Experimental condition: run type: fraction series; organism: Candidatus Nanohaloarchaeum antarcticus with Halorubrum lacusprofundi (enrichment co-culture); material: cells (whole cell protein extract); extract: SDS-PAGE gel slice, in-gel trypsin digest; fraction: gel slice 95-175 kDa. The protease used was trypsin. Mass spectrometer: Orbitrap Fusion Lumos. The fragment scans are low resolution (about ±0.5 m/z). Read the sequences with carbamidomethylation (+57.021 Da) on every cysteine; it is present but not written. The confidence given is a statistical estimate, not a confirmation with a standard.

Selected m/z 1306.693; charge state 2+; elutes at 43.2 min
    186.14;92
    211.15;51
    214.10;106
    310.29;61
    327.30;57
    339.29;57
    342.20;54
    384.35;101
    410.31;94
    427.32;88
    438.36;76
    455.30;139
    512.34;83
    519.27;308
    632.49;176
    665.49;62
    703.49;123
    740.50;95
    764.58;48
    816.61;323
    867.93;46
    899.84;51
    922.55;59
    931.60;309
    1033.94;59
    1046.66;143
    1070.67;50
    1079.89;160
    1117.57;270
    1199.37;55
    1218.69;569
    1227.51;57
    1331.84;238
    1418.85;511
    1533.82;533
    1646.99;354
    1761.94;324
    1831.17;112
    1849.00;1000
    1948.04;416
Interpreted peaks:
y5 519.27
y6 +I 632.49
y7 +A 703.49
y8 +L 816.61
y9 +D 931.60
y10 +D 1046.66
y11 +A 1117.57
y12 +T 1218.69
y13 +L 1331.84
y14 +S 1418.85
y15 +D 1533.82
y16 +L 1646.99
y17 +D 1761.94
y18 +S 1849.00
y19 +V 1948.04
y21²⁺ +PI 1079.89
b2 +NV 214.10
b3 +L 327.30
b4 +G 384.35
b5 +A 455.30
b7 +PI 665.49
b8 +V 764.58
y21-H2O²⁺ 1070.67
b3-NH3 310.29
b5-NH3 438.36
a2 186.14
a5 427.32
Rank 1: NVLGAPIVSDLDSLTADDLAIGTVSR
Assignment confidence: 99%
Mods: none; Formula: C112H190N30O41; Theoretical neutral mass: 2611.3705 Da; Share of listed intensity explained: 88%; Bonds covered: 19 of 25; Neutral mass: 2611.371 Da; Stretches of unproven order: N1-V2, P6-I7, G22-R26